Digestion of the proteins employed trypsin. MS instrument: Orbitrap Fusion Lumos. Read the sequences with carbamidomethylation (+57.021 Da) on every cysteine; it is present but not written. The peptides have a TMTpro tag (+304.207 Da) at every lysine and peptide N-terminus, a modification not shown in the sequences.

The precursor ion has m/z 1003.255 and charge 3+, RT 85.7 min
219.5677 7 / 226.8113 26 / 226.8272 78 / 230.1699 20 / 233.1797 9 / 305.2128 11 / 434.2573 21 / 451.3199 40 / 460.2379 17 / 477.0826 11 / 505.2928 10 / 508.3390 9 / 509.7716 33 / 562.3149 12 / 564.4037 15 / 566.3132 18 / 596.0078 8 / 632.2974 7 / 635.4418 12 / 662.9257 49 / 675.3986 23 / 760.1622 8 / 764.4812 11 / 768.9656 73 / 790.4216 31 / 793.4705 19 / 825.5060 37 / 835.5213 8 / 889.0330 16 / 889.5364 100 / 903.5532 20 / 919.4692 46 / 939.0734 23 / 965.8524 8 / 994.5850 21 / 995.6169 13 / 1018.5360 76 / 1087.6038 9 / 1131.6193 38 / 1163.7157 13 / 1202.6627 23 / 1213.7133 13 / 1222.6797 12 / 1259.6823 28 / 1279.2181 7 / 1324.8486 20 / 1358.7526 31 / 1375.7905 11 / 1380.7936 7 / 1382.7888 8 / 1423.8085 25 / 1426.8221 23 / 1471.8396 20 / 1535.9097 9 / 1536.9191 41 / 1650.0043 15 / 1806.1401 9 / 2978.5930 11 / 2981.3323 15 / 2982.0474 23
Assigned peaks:
* 305.2128 = tag ion
* 434.2573 = b1
* 451.3199 = y1
* 505.2928 = b2
* 562.3149 = b3
* 564.4037 = y2
* 635.4418 = y3
* 662.9257 = y7++
* 675.3986 = b4
* 764.4812 = y4
* 768.9656 = y9++
* 790.4216 = b5
* 825.5060 = y10++
* 835.5213 = y5
* 903.5532 = y12++
* 919.4692 = b6
* 939.0734 = y13++
* 995.6169 = y14++
* 1018.5360 = b7
* 1131.6193 = b8
* 1202.6627 = b9
* 1222.6797 = b19++
* 1259.6823 = b10
* 1279.2181 = b20++
* 1324.8486 = y7
* 1358.7526 = b11
* 1471.8396 = b12
* 1536.9191 = y9
* 1650.0043 = y10
Matches:
- EAGIDEVIAGVLPDGKAEAIK (confidence 0.99)
Chemical formula: C116[13C]21H230N26[15N]6O41
Theoretical neutral mass: 3006.7423 Da
Cleavages seen: 18 of 20
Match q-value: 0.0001